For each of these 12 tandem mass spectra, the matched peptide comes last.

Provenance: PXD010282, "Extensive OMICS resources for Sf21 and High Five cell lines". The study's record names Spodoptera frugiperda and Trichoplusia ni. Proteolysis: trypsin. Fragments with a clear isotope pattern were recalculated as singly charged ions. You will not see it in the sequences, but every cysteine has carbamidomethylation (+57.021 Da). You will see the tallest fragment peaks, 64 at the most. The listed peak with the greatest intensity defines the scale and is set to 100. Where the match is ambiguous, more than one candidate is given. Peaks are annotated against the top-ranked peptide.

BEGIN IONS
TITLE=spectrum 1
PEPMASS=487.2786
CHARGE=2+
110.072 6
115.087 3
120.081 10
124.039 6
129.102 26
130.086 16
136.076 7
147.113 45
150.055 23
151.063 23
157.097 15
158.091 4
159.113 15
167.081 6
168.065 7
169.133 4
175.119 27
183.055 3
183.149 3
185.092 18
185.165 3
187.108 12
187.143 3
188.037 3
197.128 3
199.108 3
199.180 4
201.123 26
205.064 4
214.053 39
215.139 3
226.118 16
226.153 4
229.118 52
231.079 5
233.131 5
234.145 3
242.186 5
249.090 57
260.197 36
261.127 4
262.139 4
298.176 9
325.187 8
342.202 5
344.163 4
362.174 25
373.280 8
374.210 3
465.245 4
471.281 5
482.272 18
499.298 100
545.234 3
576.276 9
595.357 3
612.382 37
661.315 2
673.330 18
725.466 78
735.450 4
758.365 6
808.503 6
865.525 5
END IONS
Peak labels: 175.119 y1 +R, 499.298 y4 +PQV, 612.382 y5 +L, 725.466 y6 +L, 249.090 b2 +TM[Oxidation], 362.174 b3 +L, 158.091 y1-NH3, 482.272 y4-NH3, 595.357 y5-NH3, 808.503 y7-CH4SO, 185.092 b2-CH4SO, 231.079 b2-H2O, 298.176 b3-CH4SO, 344.163 b3-H2O, 325.187 internal-PQV, 374.210 internal-M[Oxidation]LL
Proposed sequence: TM[Oxidation]LLPQVR [98%]
Precursor mass error: +0.0 ppm; Matched intensity: 44%

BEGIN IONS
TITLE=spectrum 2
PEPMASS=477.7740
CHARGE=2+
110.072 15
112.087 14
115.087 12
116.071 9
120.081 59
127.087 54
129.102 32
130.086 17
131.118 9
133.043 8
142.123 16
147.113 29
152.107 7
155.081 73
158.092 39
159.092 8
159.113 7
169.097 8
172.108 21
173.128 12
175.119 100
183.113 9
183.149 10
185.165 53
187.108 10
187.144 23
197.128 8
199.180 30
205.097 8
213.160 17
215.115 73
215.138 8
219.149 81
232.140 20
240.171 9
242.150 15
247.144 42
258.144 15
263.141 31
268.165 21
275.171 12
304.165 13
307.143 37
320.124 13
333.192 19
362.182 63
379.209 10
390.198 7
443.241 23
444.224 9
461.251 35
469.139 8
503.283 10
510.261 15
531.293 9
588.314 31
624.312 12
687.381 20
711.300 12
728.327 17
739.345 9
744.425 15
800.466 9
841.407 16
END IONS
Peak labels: 147.113 y1 +K, 333.192 y2 +W, 531.293 y4 +PT, 588.314 y5 +G, 687.381 y6 +V, 800.466 y7 +L, 155.081 b2 +GP, 268.165 b3 +L, 129.102 y1-H2O, 130.086 y1-NH3, 127.087 a2, 240.171 a3, 159.092 immonium W
Proposed sequence: GPLVGPTWK [99%]
Precursor mass error: -0.0 ppm; Matched intensity: 23%

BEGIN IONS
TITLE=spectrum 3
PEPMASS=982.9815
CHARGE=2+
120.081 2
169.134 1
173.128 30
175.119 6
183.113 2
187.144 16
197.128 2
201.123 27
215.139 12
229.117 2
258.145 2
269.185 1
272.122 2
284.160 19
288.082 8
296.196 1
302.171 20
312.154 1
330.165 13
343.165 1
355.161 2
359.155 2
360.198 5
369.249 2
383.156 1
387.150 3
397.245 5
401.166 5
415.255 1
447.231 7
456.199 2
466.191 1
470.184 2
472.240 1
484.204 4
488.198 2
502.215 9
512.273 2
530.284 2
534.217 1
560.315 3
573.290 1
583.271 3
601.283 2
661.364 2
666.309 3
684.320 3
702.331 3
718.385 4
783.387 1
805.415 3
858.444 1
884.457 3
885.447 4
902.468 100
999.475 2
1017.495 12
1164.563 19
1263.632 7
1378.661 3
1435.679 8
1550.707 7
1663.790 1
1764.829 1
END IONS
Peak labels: 175.119 y1 +R, 360.198 y4 +GGA, 447.231 y5 +S, 560.315 y6 +L, 661.364 y7 +T, 718.385 y8 +G, 805.415 y9 +S, 902.468 y10 +P, 1017.495 y11 +D, 1164.563 y12 +F, 1263.632 y13 +V, 1378.661 y14 +D, 1435.679 y15 +G, 1550.707 y16 +D, 1663.790 y17 +L, 1764.829 y18 +T, 201.123 b2 +TV, 302.171 b3 +T, 415.255 b4 +L, 530.284 b5 +D, 702.331 b7 +GD, 884.457 y10-H2O, 885.447 y10-NH3, 183.113 b2-H2O, 284.160 b3-H2O, 397.245 b4-H2O, 512.273 b5-H2O, 684.320 b7-H2O, 783.387 b8-H2O, 173.128 a2, 187.144 internal-TL-CO, 197.128 internal-TL-H2O, 215.139 internal-TL, 229.117 internal-LD, 258.145 internal-LSG, 272.122 internal-GDV, 288.082 internal-DGD, 312.154 internal-TLD-H2O, 330.165 internal-TLD, 387.150 internal-DGDV, 401.166 internal-LDGD, 120.081 immonium F
Proposed sequence: TVTLDGDVFDPSGTLSGGAR [99%]
Precursor mass error: -0.1 ppm; Matched intensity: 89%; Species: Spodoptera frugiperda

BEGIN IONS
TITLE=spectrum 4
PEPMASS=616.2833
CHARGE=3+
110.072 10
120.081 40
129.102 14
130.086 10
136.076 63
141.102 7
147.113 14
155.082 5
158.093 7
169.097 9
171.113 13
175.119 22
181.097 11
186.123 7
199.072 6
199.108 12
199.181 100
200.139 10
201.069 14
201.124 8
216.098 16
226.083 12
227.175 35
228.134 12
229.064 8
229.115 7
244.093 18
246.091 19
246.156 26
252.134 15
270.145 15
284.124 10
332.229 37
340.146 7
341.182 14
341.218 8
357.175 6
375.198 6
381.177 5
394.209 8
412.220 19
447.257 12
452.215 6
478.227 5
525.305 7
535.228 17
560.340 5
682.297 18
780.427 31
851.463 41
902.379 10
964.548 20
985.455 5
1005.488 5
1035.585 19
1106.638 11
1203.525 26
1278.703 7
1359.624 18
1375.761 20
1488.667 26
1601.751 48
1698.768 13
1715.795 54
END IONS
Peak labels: 175.119 y1 +R, 246.156 y2 +A, 375.198 y3 +E, 535.228 y4 +C, 682.297 y5 +F, 902.379 y7 +GY, 1203.525 y10 +PGF, 1359.624 y11 +R, 1488.667 y12 +E, 1601.751 y13 +I, 1715.795 y14 +N, 246.091 b2 +MN, 158.093 y1-NH3, 1698.768 y14-NH3, 229.064 b2-NH3, 985.455 b9-NH3, 357.175 internal-NIE, 120.081 immonium F, 136.076 immonium Y
Proposed sequence: MNIERPGFGYFCEAR [99%]
Precursor mass error: -0.5 ppm; Matched intensity: 39%; Species: Spodoptera frugiperda

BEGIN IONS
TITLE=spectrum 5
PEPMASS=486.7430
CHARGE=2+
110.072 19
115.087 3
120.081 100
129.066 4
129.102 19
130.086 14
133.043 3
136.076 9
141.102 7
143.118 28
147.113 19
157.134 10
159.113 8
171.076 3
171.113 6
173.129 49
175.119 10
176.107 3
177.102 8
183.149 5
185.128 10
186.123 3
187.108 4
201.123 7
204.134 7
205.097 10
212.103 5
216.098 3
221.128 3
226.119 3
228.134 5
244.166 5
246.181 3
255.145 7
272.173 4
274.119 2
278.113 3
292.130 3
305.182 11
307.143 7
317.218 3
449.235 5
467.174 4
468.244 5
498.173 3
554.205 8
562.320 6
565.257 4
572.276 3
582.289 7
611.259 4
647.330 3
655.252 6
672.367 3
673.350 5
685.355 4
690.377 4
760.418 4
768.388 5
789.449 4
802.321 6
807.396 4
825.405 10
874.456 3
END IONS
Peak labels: 147.113 y1 +K, 204.134 y2 +G, 305.182 y3 +T, 468.244 y4 +Y, 582.289 y5 +N, 768.388 y7 +SV, 825.405 y8 +G, 205.097 b2 +FG, 292.130 b3 +S, 129.102 y1-H2O, 130.086 y1-NH3, 186.123 y2-H2O, 187.108 y2-NH3, 565.257 y5-NH3, 807.396 y8-H2O, 274.119 b3-H2O, 177.102 a2, 278.113 internal-NY, 120.081 immonium F, 136.076 immonium Y
Proposed sequence: FGSVNYTGK [99%]
Precursor mass error: +0.2 ppm; Matched intensity: 45%

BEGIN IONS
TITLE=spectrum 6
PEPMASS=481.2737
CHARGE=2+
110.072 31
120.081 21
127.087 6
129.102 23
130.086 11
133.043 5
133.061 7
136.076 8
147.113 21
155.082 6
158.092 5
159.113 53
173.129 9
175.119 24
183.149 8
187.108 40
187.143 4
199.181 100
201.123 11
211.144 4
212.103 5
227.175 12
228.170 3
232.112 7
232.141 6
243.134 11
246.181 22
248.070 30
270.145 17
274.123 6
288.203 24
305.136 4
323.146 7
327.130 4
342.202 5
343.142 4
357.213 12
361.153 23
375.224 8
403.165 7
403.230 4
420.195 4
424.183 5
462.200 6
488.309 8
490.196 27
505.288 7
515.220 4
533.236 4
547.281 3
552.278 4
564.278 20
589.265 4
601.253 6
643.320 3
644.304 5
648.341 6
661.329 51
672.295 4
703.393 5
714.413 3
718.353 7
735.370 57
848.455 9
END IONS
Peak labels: 147.113 y1 +K, 246.181 y2 +V, 375.224 y3 +E, 488.309 y4 +L, 648.341 y5 +C, 735.370 y6 +S, 848.455 y7 +I, 227.175 b2 +LI, 129.102 y1-H2O, 130.086 y1-NH3, 228.170 y2-H2O, 357.213 y3-H2O, 199.181 a2, 342.202 internal-LEV, 343.142 internal-ISC-H2O, 361.153 internal-ISC, 403.165 internal-CLE, 490.196 internal-SCLE, 133.043 immonium C(cam)
Proposed sequence: LISCLEVK [99%]
Precursor mass error: +1.5 ppm; Matched intensity: 42%; Species: Spodoptera frugiperda

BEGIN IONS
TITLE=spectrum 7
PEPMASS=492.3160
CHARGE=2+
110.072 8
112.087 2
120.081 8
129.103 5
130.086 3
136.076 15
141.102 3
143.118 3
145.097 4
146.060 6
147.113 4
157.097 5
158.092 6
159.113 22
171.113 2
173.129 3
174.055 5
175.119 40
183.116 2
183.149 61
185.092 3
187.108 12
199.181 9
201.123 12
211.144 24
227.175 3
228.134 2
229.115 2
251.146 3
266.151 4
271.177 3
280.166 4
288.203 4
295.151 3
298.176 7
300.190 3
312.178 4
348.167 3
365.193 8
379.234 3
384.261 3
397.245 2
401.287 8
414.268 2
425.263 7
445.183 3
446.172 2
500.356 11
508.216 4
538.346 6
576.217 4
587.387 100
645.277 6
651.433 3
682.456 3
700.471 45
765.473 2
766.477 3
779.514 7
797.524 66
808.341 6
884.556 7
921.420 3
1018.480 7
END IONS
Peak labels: 175.119 y1 +R, 288.203 y2 +L, 401.287 y3 +L, 500.356 y4 +V, 587.387 y5 +S, 700.471 y6 +L, 797.524 y7 +P, 884.556 y8 +S, 187.108 b2 +VS, 397.245 b4 +PL, 158.092 y1-NH3, 271.177 y2-NH3, 384.261 y3-NH3, 682.456 y6-H2O, 779.514 y7-H2O, 266.151 b3-H2O, 379.234 b4-H2O, 159.113 a2, 157.097 internal-SP-CO, 173.129 internal-LS-CO, 183.149 internal-PL-CO, 185.092 internal-SP, 199.181 internal-LL-CO, 201.123 internal-LS, 211.144 internal-PL, 227.175 internal-LL, 280.166 internal-SPL-H2O, 298.176 internal-SPL, 300.190 internal-LSV, 112.087 immonium R-NH3
Proposed sequence: VSPLSVLLR [99%]
Precursor mass error: -0.1 ppm; Matched intensity: 77%

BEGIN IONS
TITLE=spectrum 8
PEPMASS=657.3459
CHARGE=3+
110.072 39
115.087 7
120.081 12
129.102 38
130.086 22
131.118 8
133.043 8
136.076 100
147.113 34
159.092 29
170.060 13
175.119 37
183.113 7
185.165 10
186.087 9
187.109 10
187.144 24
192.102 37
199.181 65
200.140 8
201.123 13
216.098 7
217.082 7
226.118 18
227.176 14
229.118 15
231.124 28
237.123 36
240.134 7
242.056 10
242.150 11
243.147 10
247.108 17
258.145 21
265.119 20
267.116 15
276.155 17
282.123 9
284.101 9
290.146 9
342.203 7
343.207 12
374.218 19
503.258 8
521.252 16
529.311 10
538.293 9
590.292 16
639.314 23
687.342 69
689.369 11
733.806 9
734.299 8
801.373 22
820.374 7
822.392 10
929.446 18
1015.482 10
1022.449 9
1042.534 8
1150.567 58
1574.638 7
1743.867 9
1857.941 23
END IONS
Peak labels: 147.113 y1 +K, 276.155 y2 +E, 538.293 y4 +YV, 1150.567 y10, 1743.867 y15, 227.176 b2 +II, 342.203 b3 +D, 129.102 y1-H2O, 130.086 y1-NH3, 258.145 y2-H2O, 199.181 a2, 110.072 immonium H, 136.076 immonium Y
Proposed sequence: IIDVNKHPDADTLYVEK [90%]
Precursor mass error: +0.1 ppm; Matched intensity: 36%; Species: Spodoptera frugiperda

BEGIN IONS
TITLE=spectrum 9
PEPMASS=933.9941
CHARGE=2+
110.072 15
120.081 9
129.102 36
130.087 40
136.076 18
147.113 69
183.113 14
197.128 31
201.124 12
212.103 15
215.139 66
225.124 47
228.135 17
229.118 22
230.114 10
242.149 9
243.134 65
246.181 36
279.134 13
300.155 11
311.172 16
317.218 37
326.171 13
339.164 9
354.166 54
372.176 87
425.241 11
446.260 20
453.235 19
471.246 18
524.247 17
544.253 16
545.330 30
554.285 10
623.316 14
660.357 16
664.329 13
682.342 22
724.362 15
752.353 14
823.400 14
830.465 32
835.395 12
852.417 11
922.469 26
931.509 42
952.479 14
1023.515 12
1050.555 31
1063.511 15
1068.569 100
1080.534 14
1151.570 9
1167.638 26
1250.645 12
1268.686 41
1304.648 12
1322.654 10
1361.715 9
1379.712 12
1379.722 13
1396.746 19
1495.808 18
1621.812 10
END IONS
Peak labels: 147.113 y1 +K, 246.181 y2 +V, 317.218 y3 +A, 446.260 y4 +E, 545.330 y5 +V, 660.357 y6 +D, 830.465 y8 +GI, 931.509 y9 +T, 1068.569 y10 +H, 1167.638 y11 +V, 1268.686 y12 +T, 1396.746 y13 +Q, 1495.808 y14 +V, 243.134 b2 +EL, 372.176 b3 +E, 471.246 b4 +V, 1322.654 b12, 1621.812 b15 +VEA, 129.102 y1-H2O, 130.087 y1-NH3, 1050.555 y10-H2O, 1379.712 y13-NH3, 225.124 b2-H2O, 354.166 b3-H2O, 453.235 b4-H2O, 682.342 b6-H2O, 1304.648 b12-H2O, 215.139 a2, 183.113 internal-TV-H2O, 201.124 internal-TV, 212.103 internal-QT-H2O, 228.135 internal-VQ, 229.118 internal-EV, 230.114 internal-QT, 300.155 internal-VEA, 110.072 immonium H
Proposed sequence: ELEVQTVHTGIDVEAVK [99%]
Precursor mass error: +0.1 ppm; Matched intensity: 74%

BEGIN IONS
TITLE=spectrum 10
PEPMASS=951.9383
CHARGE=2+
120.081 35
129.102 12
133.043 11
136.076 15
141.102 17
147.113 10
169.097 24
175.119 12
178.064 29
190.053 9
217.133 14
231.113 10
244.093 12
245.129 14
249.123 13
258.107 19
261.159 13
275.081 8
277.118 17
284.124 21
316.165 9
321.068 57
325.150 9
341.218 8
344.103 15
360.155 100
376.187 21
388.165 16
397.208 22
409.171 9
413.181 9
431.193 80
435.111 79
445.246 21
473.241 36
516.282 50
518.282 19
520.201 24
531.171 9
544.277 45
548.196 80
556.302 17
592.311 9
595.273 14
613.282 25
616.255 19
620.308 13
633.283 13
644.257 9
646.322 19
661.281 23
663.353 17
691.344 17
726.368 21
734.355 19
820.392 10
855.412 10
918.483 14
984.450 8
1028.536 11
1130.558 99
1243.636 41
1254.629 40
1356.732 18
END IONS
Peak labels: 175.119 y1 +R, 556.302 y4 +LMH, 1028.536 y8, 1254.629 y10 +PE, 277.118 b2 +EF, 249.123 a2, 120.081 immonium F
Proposed sequence: EFQEDPEMLLDLMHR [90%]
Precursor mass error: -1.6 ppm; Matched intensity: 10%

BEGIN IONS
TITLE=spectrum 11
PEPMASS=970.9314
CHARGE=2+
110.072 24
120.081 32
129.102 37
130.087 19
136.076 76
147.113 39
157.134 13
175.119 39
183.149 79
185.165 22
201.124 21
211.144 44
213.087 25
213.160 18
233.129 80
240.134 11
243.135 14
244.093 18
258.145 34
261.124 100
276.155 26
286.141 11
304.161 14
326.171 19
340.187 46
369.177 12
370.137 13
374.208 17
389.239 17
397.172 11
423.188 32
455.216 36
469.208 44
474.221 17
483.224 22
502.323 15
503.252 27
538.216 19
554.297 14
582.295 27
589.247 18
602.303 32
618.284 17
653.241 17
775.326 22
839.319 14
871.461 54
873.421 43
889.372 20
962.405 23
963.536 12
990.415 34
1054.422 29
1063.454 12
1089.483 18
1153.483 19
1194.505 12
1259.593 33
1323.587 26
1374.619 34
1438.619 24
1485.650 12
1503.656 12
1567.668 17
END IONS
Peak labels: 175.119 y1 +R, 962.405 y7, 1063.454 y8 +T, 213.160 b2 +VI, 185.165 a2, 136.076 immonium Y
Proposed sequence: VIDQYQMTPEMWEDR [90%]
Precursor mass error: +2.0 ppm; Matched intensity: 11%

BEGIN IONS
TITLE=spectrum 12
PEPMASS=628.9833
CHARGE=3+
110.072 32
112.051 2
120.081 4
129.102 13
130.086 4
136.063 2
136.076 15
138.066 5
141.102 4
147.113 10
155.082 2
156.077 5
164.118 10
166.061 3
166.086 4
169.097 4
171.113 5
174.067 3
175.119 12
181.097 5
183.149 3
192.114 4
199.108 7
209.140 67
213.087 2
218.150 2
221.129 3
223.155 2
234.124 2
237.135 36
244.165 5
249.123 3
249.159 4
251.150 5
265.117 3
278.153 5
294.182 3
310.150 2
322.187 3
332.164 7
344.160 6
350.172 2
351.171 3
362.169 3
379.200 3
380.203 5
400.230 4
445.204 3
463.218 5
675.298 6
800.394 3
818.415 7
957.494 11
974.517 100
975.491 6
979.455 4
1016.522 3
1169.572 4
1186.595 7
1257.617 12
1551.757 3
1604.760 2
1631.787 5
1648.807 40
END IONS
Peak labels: 175.119 y1 +R, 400.230 y3 +PQ, 974.517 y8, 1186.595 y10 +PD, 1551.757 y13 +TYT, 1648.807 y14 +P, 237.135 b2 +HV, 957.494 y8-NH3, 1169.572 y10-NH3, 1631.787 y14-NH3, 209.140 a2, 141.102 internal-PA-CO, 169.097 internal-PA, 171.113 internal-PT-CO, 181.097 internal-PT-H2O, 199.108 internal-PT, 213.087 internal-PD, 265.117 internal-TY, 344.160 internal-PTY-H2O, 362.169 internal-PTY, 463.218 internal-PTYT, 675.298 internal-PTYTPD, 110.072 immonium H, 136.076 immonium Y
Proposed sequence: HVPTYTPDPASYRPQR [90%]
Precursor mass error: +0.1 ppm; Matched intensity: 69%